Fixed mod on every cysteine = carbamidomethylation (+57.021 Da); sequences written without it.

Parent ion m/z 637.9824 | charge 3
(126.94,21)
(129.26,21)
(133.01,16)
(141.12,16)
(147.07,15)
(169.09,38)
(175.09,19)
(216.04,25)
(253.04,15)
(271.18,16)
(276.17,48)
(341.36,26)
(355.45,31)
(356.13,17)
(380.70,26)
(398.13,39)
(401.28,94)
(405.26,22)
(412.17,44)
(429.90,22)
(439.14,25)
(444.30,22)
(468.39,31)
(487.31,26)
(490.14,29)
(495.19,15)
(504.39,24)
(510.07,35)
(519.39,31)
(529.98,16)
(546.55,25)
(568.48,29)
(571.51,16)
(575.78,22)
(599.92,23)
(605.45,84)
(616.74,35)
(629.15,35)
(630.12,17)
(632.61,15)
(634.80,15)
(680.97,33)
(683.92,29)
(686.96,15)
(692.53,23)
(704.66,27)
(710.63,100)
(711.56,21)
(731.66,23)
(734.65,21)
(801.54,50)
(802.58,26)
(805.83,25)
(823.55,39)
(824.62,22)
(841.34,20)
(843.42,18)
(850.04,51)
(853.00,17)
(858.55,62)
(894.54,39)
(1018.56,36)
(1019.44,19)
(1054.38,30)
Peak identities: y1 +R at 175.09 | y2 +T at 276.17 | y4 +LD at 504.39 | y5 +T at 605.45 | y7 +PV at 801.54 | y7^2 at 401.28 | y8 +G at 858.55 | y8^2 at 429.90 | y9 +C at 1018.56 | y9^2 at 510.07 | b4^2 at 169.09 | b6 +AS at 495.19 | b9 +SQI at 823.55 | b9^2 at 412.17 | b10 +A at 894.54 | y4-17 at 487.31 | y7 iso1 at 802.58 | b9 iso1 at 824.62 | y9 iso1 at 1019.44
Leading candidate: AAGHASSQIACGPVTLDTR - 0.99
Monoisotopic mass: 1910.9269 Da; Share of listed intensity explained: 39%; Cleavages seen: 10 of 18; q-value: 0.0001

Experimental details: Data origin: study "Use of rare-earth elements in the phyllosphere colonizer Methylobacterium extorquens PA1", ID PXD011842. Source organism: Methylorubrum extorquens PA1. Conditions of this sample: strain: PA1; material: bacterial cells. Protein digestion was performed with trypsin. MS2 spectra: HCD, acquired on Orbitrap Fusion. Low-resolution MS/MS; allow 0.5 m/z on fragment masses.